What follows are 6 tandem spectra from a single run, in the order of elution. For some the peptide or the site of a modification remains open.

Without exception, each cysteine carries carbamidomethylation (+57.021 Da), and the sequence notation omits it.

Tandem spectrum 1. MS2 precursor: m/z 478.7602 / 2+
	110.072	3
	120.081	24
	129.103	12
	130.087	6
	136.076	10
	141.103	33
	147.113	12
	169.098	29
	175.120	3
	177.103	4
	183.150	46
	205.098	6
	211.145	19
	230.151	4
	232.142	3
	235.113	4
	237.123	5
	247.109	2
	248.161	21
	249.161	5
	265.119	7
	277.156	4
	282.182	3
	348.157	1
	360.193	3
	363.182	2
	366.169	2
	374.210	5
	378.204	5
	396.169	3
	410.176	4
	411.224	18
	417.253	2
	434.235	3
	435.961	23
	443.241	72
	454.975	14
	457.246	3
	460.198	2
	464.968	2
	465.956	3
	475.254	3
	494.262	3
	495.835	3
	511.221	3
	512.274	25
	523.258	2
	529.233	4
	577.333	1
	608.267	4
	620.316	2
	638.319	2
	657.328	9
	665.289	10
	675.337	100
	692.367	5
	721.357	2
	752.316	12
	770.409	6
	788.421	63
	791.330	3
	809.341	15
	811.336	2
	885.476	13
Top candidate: APIYTYTK 99%
Formula: C46H69N9O13; Calculated mass: 955.5015 Da; Precursor error: +4.6 ppm; Share of listed intensity explained: 77%
Fragment matches: 129.103: y(1)-H2O | 130.087: y(1)-NH3 | 136.076: imm(Y) | 141.103: a(2) | 147.113: y(1) | 169.098: b(2) | 183.150: int. PI-CO | 211.145: int. PI | 230.151: y(2)-H2O | 237.123: int. YT-CO | 247.109: int. YT-H2O | 248.161: y(2) | 249.161: int. IY-CO | 265.119: int. YT | 277.156: int. IY | 282.182: b(3) | 348.157: int. TYT-H2O | 360.193: int. IYT-H2O | 366.169: int. TYT | 374.210: int. PIY | 378.204: int. IYT | 411.224: y(3) | 434.235: y(7)-H2O++ | 443.241: y(7)++ | 475.254: int. PIYT | 494.262: y(4)-H2O | 512.274: y(4) | 529.233: int. YTYT | 638.319: int. PIYTY | 657.328: y(5)-H2O | 675.337: y(5) | 770.409: y(6)-H2O | 788.421: y(6) | 885.476: y(7)

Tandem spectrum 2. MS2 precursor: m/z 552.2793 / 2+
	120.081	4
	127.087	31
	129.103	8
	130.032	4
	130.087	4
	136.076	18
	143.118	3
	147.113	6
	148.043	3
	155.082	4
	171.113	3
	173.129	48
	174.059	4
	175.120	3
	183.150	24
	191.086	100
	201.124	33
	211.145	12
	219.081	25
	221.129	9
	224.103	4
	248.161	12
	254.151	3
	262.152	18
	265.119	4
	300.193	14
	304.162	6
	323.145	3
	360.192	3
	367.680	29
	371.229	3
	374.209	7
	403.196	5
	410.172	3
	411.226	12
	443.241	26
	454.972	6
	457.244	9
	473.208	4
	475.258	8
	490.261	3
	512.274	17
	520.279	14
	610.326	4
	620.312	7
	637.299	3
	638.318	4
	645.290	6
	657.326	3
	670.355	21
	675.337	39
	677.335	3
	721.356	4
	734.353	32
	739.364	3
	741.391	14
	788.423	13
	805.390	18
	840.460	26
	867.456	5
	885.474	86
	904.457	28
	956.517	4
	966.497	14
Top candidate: M(+15.99)APIYTYTK 99%
Formula: C51H78N10O15S; Calculated mass: 1102.5369 Da; Precursor error: +6.5 ppm; Share of listed intensity explained: 51%
Fragment matches: 129.103: y(1)-H2O | 130.087: y(1)-NH3 | 136.076: imm(Y) | 147.113: y(1) | 155.082: b(2)-CH4SO | 183.150: int. PI-CO | 191.086: a(2) | 211.145: int. PI | 219.081: b(2) | 248.161: y(2) | 265.119: int. YT | 374.209: int. PIY | 411.226: y(3) | 443.241: y(7)++ | 475.258: int. PIYT | 512.274: y(4) | 520.279: parent-CH4SO++ | 638.318: int. PIYTY | 657.326: y(5)-H2O | 675.337: y(5) | 739.364: int. PIYTYT | 788.423: y(6) | 885.474: y(7) | 956.517: y(8)
Probably co-isolated: TVVAPM(+15.99)LDSR (2+, m/z 552.79): 175.120: y(1) | 201.124: b(2) | 262.152: y(2) | 300.193: b(3) | 371.229: b(4) | 490.261: y(4) | 637.299: y(5) | 734.353: y(6) | 805.390: y(7) | 904.457: y(8)

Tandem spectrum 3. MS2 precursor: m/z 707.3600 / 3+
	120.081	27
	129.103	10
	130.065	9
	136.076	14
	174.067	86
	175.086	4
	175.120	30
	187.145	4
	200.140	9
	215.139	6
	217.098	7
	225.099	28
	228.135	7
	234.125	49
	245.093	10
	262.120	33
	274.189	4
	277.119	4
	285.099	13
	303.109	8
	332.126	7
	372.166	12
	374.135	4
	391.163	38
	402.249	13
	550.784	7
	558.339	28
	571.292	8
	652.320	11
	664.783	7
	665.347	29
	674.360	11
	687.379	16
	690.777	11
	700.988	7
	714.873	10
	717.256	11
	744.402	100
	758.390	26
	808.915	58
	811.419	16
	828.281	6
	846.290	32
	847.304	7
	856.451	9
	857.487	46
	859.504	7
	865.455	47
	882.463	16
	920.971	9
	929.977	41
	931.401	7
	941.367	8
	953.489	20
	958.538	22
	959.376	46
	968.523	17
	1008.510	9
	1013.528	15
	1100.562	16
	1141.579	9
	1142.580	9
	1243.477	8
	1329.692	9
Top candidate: NFELTSVTQFAAHQENKR 99%
Formula: C92H142N28O30; Calculated mass: 2119.0447 Da; Precursor error: +6.4 ppm; Share of listed intensity explained: 41%
Fragment matches: 120.081: imm(F) | 175.120: y(1) | 187.145: int. LT-CO | 215.139: int. LT | 234.125: a(2) | 245.093: b(2)-NH3 | 262.120: b(2) | 277.119: int. FE | 374.135: b(3)-NH3 | 391.163: b(3) | 550.784: y(9)++ | 674.360: y(5) | 714.873: y(12)++ | 758.390: y(13)++ | 808.915: y(14)++ | 811.419: y(6) | 856.451: y(15)-H2O++ | 865.455: y(15)++ | 882.463: y(7) | 920.971: y(16)-H2O++ | 929.977: y(16)++ | 953.489: y(8) | 1100.562: y(9)

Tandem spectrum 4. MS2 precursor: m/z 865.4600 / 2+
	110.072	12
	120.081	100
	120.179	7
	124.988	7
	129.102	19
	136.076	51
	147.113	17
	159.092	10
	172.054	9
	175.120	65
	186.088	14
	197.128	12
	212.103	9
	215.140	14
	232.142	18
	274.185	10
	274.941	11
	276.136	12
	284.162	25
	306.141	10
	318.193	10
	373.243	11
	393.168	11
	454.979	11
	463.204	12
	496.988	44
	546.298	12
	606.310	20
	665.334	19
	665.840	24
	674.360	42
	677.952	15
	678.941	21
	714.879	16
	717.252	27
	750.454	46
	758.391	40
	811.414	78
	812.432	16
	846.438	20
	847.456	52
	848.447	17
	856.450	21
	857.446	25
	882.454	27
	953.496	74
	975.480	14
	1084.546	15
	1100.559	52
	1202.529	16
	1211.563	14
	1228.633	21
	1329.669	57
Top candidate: LTSVTQFAAHQENKR 99%
Formula: C74H120N24O24; Calculated mass: 1728.8907 Da; Precursor error: +8.5 ppm; Share of listed intensity explained: 57%
Fragment matches: 110.072: imm(H) | 120.081: imm(F) | 175.120: y(1) | 197.128: b(2)-H2O | 215.140: b(2) | 276.136: int. QF | 284.162: b(3)-H2O | 546.298: y(4) | 606.310: y(10)-NH3++ | 665.334: y(11)++ | 665.840: y(11)++ M+1 | 674.360: y(5) | 714.879: y(12)++ | 758.391: y(13)++ | 811.414: y(6) | 848.447: b(8) | 856.450: parent-H2O++ | 882.454: y(7) | 953.496: y(8) | 1100.559: y(9) | 1228.633: y(10) | 1329.669: y(11)

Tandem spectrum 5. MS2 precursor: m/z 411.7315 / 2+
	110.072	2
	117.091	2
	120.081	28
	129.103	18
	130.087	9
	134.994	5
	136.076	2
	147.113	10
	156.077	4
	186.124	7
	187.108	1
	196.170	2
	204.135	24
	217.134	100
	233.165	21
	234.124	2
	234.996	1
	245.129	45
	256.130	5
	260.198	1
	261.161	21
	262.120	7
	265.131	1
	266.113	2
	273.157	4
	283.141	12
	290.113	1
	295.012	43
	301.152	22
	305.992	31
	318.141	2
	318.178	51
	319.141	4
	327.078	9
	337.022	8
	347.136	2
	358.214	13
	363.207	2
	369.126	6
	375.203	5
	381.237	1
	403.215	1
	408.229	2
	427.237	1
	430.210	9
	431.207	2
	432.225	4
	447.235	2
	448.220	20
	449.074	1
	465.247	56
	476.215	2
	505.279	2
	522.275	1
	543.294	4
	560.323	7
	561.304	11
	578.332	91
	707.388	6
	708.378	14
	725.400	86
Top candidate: PFLFNGK 70% / PFIFNGK 30%
These differ only by I and L, which have the same mass.
Fragment matches, taking the likeliest candidate: 120.081: imm(F) | 129.103: y(1)-H2O | 130.087: y(1)-NH3 | 147.113: y(1) | 186.124: y(2)-H2O | 187.108: y(2)-NH3 | 204.135: y(2) | 217.134: a(2) | 233.165: int. FL-CO | 234.124: int. FN-CO | 245.129: b(2) | 261.161: int. FL | 262.120: int. FN | 301.152: y(3)-NH3 | 318.178: y(3) | 319.141: int. FNG | 358.214: b(3) | 363.207: y(6)++ | 375.203: int. LFN | 403.215: parent-NH3++ | 408.229: int. FLF | 432.225: int. LFNG | 447.235: y(4)-H2O | 448.220: y(4)-NH3 | 465.247: y(4) | 505.279: b(4) | 522.275: int. FLFN | 561.304: y(5)-NH3 | 578.332: y(5) | 708.378: y(6)-NH3 | 725.400: y(6)

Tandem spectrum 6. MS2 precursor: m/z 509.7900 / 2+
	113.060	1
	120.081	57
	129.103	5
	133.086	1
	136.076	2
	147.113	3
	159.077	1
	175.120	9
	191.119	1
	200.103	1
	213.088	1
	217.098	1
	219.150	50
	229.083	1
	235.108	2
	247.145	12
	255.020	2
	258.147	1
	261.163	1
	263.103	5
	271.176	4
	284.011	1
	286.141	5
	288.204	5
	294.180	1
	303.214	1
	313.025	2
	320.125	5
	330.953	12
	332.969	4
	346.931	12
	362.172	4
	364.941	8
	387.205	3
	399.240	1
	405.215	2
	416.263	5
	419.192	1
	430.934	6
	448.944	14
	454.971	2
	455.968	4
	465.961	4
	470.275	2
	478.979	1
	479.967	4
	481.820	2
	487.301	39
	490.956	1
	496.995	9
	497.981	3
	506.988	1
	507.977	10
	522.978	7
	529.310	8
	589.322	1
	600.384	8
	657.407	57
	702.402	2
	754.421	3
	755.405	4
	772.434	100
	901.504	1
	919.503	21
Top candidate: VFDGIAQIR 99%
Formula: C46H75N13O13; Calculated mass: 1017.5607 Da; Precursor error: +4.6 ppm; Share of listed intensity explained: 73%
Fragment matches: 120.081: imm(F) | 175.120: y(1) | 200.103: int. AQ | 219.150: a(2) | 235.108: int. FD-CO | 247.145: b(2) | 263.103: int. FD | 271.176: y(2)-NH3 | 286.141: int. DGI | 288.204: y(2) | 320.125: int. FDG | 362.172: b(3) | 399.240: y(3)-NH3 | 416.263: y(3) | 419.192: b(4) | 470.275: y(4)-NH3 | 487.301: y(4) | 600.384: y(5) | 657.407: y(6) | 754.421: y(7)-H2O | 755.405: y(7)-NH3 | 772.434: y(7) | 919.503: y(8)

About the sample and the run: The sample comes from Homo sapiens. The fragmentation method was HCD.